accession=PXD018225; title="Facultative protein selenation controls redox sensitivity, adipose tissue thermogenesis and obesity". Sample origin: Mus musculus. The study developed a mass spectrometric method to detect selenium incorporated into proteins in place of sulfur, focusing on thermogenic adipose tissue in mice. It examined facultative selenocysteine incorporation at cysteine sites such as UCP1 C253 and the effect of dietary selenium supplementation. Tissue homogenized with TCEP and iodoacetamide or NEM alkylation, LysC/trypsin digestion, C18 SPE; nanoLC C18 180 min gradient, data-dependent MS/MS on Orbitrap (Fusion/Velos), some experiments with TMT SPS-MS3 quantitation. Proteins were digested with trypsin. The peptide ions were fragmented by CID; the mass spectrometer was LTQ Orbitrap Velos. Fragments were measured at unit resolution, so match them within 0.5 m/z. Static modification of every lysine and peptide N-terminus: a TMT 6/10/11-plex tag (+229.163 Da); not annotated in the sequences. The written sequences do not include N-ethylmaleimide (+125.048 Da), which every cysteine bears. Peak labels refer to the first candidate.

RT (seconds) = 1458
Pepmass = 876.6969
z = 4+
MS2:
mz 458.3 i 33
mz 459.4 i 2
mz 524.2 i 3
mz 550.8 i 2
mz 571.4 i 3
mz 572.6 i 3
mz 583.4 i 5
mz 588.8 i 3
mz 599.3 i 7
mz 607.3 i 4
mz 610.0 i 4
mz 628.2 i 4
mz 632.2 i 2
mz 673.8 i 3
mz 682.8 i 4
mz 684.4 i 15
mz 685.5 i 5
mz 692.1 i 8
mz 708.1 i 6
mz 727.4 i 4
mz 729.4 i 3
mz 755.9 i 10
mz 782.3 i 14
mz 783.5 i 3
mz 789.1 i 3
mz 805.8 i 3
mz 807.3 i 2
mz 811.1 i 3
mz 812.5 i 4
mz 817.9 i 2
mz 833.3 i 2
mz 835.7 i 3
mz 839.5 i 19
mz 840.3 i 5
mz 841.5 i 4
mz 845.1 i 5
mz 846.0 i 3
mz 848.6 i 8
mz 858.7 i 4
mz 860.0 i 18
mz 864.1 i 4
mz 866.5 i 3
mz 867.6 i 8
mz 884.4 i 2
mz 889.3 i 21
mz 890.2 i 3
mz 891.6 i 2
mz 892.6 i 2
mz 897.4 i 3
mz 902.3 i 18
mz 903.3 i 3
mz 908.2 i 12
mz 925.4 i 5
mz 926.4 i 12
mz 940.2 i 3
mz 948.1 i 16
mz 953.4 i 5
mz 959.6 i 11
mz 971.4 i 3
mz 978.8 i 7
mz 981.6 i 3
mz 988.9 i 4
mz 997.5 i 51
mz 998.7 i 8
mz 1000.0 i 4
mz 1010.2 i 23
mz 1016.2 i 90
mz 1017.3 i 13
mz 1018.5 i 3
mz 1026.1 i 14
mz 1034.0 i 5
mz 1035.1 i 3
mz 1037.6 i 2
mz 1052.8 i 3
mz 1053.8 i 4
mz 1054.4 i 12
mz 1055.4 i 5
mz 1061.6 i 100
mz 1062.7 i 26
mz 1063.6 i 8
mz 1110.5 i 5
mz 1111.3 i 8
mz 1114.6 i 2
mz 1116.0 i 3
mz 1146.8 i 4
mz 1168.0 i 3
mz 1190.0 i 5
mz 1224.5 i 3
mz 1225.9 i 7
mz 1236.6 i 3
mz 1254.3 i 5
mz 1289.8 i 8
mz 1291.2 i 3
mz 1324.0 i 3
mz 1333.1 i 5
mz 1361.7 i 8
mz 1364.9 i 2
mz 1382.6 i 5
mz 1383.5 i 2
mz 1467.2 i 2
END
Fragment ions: 1061.6 b20++, 997.5 y11, 458.3 y4, 839.5 y9, 948.1 b17++, 684.4 a6, 1026.1 b19++, 782.3 y8, 1054.4 y12, 926.4 y10, 755.9 y18++, 692.1 y16++, 848.6 b14++ or b8-H2O, 1361.7 b28++, 1289.8 b26++, 998.7 y11 M+1, 599.3 b5, 1055.4 y12 M+1, 840.3 y9 M+1, 1382.6 y16, 628.2 y6, 866.5 b8, 981.6 b9, 783.5 y8 M+1, 1383.5 y16 M+1, 459.4 y4 M+1
Candidate sequences:
- GPSGAP[Oxidation]GPDGNKGEAGAVGAP[Oxidation]GSAGASGPGGLPGER (confidence 70%)
- none of these (confidence 30%)